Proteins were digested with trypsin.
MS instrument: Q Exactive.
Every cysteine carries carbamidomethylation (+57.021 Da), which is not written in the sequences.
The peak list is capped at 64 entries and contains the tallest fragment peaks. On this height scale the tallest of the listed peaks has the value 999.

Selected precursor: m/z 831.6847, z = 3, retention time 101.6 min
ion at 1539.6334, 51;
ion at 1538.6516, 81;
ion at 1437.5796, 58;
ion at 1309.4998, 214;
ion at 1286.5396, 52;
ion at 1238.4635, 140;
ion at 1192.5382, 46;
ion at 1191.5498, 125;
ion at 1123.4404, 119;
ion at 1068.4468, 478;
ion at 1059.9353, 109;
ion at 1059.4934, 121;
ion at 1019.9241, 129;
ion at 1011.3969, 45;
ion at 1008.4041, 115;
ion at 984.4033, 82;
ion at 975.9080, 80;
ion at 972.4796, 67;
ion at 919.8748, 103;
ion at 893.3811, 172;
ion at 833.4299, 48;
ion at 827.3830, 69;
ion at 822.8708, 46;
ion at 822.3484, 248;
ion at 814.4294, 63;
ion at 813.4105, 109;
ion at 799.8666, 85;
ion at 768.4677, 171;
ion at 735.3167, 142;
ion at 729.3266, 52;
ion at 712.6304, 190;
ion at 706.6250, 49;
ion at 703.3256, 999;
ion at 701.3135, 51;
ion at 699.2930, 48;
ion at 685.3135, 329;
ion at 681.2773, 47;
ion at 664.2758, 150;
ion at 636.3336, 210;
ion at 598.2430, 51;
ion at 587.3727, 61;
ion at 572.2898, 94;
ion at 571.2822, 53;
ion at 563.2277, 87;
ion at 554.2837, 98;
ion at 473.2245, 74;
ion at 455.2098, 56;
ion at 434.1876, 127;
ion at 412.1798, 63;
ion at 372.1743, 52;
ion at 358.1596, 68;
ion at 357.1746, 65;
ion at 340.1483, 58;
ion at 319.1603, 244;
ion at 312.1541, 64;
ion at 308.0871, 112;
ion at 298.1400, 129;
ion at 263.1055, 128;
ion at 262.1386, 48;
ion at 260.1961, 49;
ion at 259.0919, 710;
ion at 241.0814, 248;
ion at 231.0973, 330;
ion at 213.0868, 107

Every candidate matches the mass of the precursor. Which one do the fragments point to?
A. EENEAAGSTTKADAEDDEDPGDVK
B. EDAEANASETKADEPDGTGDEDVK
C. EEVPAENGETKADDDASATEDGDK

EEVPAENGETKADDDASATEDGDK (C).

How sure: confident
Peak identities: 231.0973 a_2, 241.0814 b_2-18, 259.0919 b_2, 262.1386 y_2, 298.1400 int(PAE), 319.1603 y_3, 340.1483 b_3-18, 358.1596 b_3, 412.1798 int(PAEN), 434.1876 y_4, 455.2098 b_4, 563.2277 y_5, 598.2430 int(PAENGE), 664.2758 y_6, 712.6304 y_21(3+), 735.3167 y_7, 822.3484 y_8, 893.3811 y_9, 919.8748 y_18(2+), 984.4033 y_19(2+), 1008.4041 y_10, 1011.3969 y_20-17(2+), 1019.9241 y_20(2+), 1059.9353 y_21-17(2+), 1068.4468 y_21(2+), 1123.4404 y_11, 1238.4635 y_12, 1309.4998 y_13, 1437.5796 y_14, 1538.6516 y_15